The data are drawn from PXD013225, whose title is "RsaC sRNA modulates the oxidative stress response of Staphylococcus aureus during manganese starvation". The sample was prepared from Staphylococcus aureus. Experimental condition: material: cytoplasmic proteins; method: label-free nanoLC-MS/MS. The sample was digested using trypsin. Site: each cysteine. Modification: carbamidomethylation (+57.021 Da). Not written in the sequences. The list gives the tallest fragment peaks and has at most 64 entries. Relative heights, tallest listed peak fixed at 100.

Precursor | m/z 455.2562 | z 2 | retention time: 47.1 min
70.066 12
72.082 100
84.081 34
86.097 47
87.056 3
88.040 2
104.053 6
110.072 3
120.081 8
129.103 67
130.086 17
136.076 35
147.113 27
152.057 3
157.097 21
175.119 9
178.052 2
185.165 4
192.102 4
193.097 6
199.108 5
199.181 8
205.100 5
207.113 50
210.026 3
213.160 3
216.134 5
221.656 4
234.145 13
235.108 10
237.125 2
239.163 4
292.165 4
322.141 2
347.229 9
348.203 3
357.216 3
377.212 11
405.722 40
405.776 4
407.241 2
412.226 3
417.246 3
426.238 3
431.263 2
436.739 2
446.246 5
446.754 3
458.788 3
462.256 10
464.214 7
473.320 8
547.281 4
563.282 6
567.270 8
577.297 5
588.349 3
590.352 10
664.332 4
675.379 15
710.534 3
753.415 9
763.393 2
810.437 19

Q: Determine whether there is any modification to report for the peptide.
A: The answer is no.

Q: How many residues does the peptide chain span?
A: 8 residues long.

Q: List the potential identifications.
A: {"VGYKDISK": "99%"}

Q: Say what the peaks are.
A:
V immonium 72.082
K-NH3 immonium 84.081
L/I immonium 86.097
D immonium 88.040
a2 129.103
y1-NH3 130.086
Y immonium 136.076
y1 147.113
b2 157.097
y2-H2O 216.134
y2 234.145
a3 292.165
y3 347.229
int KDI 357.216
y6++ 377.212
y7++ 405.722
prec-H2O++ 446.246
y4 462.256
int GYKD 464.214
b5 563.282
y5 590.352
y6 753.415
b7 763.393
y7 810.437

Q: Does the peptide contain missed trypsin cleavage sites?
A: Yes, 1; the enzyme did not cut after K4.

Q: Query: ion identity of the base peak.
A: m/z 72.082 represents V immonium, namely the immonium ion of valine.

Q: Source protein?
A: MAP domain-containing protein (GZ130_12980, A0ABD6JJ91), residues 401 to 408 (shared; other genes: 3).